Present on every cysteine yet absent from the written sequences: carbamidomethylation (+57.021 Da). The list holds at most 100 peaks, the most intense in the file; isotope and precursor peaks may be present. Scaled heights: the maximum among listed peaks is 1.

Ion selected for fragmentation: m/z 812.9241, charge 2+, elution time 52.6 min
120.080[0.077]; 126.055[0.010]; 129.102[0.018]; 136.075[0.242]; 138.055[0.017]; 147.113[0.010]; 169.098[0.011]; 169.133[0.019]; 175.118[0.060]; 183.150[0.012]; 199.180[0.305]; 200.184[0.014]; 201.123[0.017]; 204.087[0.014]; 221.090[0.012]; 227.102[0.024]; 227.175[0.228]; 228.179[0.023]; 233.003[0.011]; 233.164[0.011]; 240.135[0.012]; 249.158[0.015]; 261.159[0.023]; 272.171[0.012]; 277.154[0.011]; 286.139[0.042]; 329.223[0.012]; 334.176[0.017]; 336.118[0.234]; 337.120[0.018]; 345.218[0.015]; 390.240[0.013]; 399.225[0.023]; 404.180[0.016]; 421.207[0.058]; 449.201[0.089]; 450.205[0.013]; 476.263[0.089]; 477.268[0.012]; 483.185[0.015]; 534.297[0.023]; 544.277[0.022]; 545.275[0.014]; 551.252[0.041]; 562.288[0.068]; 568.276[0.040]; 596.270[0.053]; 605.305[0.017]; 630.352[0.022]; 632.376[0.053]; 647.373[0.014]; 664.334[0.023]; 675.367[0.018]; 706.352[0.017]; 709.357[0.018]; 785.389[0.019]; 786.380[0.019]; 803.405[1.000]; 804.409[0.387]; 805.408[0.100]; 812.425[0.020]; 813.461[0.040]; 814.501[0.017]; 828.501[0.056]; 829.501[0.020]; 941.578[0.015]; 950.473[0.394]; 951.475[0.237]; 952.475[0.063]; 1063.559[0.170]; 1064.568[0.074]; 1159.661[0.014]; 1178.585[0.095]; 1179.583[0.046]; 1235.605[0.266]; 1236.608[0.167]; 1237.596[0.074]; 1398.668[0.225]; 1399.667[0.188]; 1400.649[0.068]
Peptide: LLYGDLFPTEGMIR
Match confidence: 0.99
Mods: none
Elemental formula: C75H117N17O21S
Theoretical neutral mass: 1623.8331 Da
Precursor error: +0.4 ppm
Intensity explained: 85%
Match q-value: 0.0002
Interpreted peaks: 120.08 = imm(F) | 136.08 = imm(Y) | 175.12 = y1 | 199.18 = a2 | 200.18 = a2 iso1 | 221.09 = internal-YG | 227.18 = b2 | 228.18 = b2 iso1 | 233.16 = internal-LF-CO | 249.16 = internal-LY-CO | 261.16 = internal-LF | 277.15 = internal-LY | 286.14 = internal-GDL | 334.18 = internal-LYG | 336.12 = internal-YGD | 337.12 = internal-YGD iso1 | 390.24 = b3 | 449.20 = internal-LYGD | 450.21 = internal-LYGD iso1 | 476.26 = y4 | 477.27 = y4 iso1 | 544.28 = b5-H2O | 562.29 = b5 | 605.31 = y5 | 647.37 = a6 | 675.37 = b6 | 706.35 = y6 | 785.39 = y7-H2O | 786.38 = y7-NH3 | 803.41 = y7 | 804.41 = y7 iso1 | 805.41 = y7 iso2 | 950.47 = y8 | 951.48 = y8 iso1 | 952.48 = y8 iso2 | 1063.56 = y9 | 1064.57 = y9 iso1 | 1178.59 = y10 | 1179.58 = y10 iso1 | 1235.61 = y11 | 1236.61 = y11 iso1 | 1398.67 = y12 | 1399.67 = y12 iso1

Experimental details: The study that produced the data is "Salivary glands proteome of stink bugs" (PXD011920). The sample: material: salivary glands (mature females); extract: soluble protein, trypsin digest. Protein digestion was performed with trypsin. Note that the instrument was Q Exactive Plus.